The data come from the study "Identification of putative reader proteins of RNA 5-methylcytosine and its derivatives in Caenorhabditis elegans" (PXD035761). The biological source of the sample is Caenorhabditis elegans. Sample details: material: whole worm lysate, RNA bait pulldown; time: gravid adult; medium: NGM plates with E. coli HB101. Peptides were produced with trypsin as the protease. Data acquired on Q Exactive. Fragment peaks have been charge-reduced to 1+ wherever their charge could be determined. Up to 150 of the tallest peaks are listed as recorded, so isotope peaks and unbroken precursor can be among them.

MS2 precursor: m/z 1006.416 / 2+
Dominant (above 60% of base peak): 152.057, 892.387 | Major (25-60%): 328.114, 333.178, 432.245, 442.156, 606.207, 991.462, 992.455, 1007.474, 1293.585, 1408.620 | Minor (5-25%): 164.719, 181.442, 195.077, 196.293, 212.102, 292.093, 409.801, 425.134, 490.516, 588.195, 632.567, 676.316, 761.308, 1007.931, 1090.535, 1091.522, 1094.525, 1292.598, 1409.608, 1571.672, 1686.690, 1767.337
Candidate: NPDDYDSDVVTDEDVGEK 99%
PTMs: none
Calculated monoisotopic mass: 2010.8178 Da
Explained intensity: 53%
Protein match: Mediator of RNA polymerase II transcription subunit 13 (let-19, Q93442)
Position in protein: 392-409
Taxon: Caenorhabditis elegans
Neutral mass: 2010.817 Da
Order not fixed by the main ion series: N1-P2, Y5-D6, S7-D8, T11-D12, E13-D14, G16-K18
Peak labels:
- y8, 892.387
- y4, 432.245
- y9, 991.462
- PDDYD internal, 606.207
- b4, 442.156
- y3, 333.178
- PDD internal, 328.114
- b2-NH3, 195.077
- b2, 212.102
- b5-NH3, 588.195
- y10, 1090.535
- y12, 1292.598
- y6, 676.316
- b4-NH3, 425.134